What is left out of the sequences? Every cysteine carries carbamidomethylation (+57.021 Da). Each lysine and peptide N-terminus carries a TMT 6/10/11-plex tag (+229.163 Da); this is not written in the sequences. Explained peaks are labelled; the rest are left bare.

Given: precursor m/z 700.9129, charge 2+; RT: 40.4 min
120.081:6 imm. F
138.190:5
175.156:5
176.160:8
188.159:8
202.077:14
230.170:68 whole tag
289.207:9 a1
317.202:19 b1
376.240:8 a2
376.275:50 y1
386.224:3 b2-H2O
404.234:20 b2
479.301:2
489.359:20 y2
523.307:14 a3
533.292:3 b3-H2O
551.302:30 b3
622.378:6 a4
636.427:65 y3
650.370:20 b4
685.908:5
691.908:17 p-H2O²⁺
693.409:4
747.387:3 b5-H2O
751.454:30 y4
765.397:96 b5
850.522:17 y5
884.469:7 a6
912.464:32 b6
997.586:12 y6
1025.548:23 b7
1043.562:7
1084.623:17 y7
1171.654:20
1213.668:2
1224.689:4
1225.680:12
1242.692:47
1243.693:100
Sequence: SSFVDFLK [0.99]
Theoretical neutral mass: 1399.8117 Da; Backbone bonds with an ion: 7 of 7; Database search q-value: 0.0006; Measured neutral mass: 1399.811 Da; Stretches of unproven order: none

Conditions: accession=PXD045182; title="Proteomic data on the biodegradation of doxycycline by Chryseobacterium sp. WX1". The sample originates from Chryseobacterium sp. P567. Recorded for this sample: strain: WX1; material: cells; time: 24 h; medium: doxycycline degradation medium. Digestion protease: trypsin. Instrument and fragmentation method: Orbitrap Exploris 480, HCD.